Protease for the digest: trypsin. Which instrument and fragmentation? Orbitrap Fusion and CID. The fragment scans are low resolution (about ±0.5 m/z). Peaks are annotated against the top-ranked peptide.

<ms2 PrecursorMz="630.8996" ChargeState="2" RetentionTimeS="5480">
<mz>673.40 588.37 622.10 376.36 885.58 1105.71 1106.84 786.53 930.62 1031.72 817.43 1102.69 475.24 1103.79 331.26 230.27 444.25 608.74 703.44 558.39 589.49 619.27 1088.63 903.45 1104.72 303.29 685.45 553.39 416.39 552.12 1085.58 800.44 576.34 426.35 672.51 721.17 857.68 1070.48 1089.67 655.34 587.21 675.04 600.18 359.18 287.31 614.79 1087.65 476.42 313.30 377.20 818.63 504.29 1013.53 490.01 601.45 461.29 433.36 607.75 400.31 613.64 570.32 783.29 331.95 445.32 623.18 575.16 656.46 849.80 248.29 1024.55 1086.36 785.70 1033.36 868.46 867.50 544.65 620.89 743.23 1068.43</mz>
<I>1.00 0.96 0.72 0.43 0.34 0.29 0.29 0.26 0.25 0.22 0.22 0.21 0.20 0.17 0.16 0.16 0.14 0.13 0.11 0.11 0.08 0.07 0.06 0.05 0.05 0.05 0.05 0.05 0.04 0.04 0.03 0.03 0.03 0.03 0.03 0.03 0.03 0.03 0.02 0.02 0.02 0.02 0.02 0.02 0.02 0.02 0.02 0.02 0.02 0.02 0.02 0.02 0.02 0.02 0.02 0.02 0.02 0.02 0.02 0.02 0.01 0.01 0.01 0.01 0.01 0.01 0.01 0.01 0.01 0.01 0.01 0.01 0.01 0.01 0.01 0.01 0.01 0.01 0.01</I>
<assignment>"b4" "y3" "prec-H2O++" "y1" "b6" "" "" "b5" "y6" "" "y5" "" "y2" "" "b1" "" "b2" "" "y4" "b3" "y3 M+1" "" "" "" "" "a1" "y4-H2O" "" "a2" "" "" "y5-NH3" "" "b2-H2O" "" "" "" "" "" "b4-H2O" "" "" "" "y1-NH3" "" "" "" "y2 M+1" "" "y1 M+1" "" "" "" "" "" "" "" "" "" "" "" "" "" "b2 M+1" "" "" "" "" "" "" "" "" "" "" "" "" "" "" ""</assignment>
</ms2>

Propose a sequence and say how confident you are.
(+229.16)-TLNDLVK(+229.16) (99%)

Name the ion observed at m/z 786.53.
m/z 786.53 is labelled b5, which refers to the first 5 residues (TLNDL), charge 1+.

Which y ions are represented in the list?
y1, y2, y3, y4, y5 and y6.

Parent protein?
AP-3 complex subunit delta (PAPYR_1973, A0ABQ9YMM5), residues 11 to 17.

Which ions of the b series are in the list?
b1, b2, b3, b4, b5 and b6.